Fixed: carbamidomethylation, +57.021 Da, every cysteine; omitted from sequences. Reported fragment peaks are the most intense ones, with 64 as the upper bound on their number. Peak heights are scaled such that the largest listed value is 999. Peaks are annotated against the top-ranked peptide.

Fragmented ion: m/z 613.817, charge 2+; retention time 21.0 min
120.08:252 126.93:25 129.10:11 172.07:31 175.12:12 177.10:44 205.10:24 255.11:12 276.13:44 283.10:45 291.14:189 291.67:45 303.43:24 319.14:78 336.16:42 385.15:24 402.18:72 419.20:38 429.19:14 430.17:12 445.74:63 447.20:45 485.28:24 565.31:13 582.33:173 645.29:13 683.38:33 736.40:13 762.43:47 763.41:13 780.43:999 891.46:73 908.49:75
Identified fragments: y1+ 175.12 | y5+ 485.28 | y6+ 582.33 | y6++ 291.67 | y7+ 683.38 | y8+ 780.43 | y9+ 908.49 | b3+ 172.07 | b4+ 319.14 | b5+ 447.20 | b7+ 645.29 | y6-NH3+ 565.31 | y8-H2O+ 762.43 | y8-NH3+ 763.41 | y9-NH3+ 891.46 | y9-H2O++ 445.74 | b5-H2O+ 429.19 | b5-NH3+ 430.17 | a4+ 291.14 | a5+ 419.20 | internal GF-CO 177.10 | internal GF 205.10 | internal FQ 276.13 | immonium F 120.08
Interpretation: GGGFQPTPGGPVR (almost certain)
Cleavages seen: 7 of 12; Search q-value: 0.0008; Precursor neutral mass: 1225.619 Da; Order taken from the database: G9-V12

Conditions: The peptides result from digestion with trypsin. The fragments were produced by HCD.